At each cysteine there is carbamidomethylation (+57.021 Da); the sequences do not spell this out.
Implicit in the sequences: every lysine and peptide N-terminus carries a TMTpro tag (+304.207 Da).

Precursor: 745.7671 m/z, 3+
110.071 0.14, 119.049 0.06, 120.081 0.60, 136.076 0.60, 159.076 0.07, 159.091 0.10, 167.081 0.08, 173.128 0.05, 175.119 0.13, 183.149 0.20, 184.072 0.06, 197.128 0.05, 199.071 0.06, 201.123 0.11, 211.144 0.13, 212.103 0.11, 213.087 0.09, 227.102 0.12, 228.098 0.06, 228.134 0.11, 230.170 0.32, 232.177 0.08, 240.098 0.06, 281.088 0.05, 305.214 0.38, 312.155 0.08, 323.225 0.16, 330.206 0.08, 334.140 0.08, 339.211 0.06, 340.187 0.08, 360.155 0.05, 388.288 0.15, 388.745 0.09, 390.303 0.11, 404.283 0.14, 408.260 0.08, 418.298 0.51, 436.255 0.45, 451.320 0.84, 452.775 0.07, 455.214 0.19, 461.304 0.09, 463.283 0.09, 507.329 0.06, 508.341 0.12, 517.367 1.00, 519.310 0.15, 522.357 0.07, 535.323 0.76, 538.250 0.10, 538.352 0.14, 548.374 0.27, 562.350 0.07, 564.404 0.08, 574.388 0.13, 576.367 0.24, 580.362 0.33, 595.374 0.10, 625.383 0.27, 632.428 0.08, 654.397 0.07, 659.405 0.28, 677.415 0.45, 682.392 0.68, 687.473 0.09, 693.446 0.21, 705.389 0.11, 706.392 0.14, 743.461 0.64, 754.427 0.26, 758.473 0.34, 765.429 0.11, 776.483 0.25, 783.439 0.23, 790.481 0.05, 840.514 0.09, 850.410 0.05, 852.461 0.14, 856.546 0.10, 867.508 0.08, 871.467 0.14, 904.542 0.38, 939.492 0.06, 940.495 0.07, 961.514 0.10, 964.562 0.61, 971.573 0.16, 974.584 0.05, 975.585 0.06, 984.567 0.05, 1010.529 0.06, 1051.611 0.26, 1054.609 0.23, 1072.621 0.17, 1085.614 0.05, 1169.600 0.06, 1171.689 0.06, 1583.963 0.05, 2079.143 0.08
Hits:
  SALTVQFVTGSFIEK	very strong, 99%
Elemental formula: C91[13C]14H169N19[15N]4O29 | Theoretical neutral mass: 2234.2808 Da | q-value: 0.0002 | Protein: Ras-related protein Rap-2b (Rap2b, P61226) | Residues: 17-31 | Organism: Mus musculus | Measured neutral mass: 2234.279 Da | Residues the ladder does not order: S1-A2, G10-S11
Assignments:
y1	451.320
y2	580.362
y3	693.446
y4	840.514
y6	984.567
y7	1085.614
b2	463.283
b3	576.367
b4	677.415
b5	776.483
b6	904.542
b7	1051.611
y2-H2O	562.350
b4-H2O	659.405
b5-H2O	758.473
a3	548.374
imm(F)	120.081
cleaved tag	305.214

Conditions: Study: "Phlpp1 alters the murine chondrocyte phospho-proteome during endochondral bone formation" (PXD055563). The sample derives from Mus musculus. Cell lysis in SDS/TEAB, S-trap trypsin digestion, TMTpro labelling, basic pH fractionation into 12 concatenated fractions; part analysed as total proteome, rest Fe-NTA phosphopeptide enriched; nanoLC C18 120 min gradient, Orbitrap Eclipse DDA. Recorded for this sample: material: chondrocytes; extract: total protein (unenriched); fraction: 07. Proteins were digested with trypsin.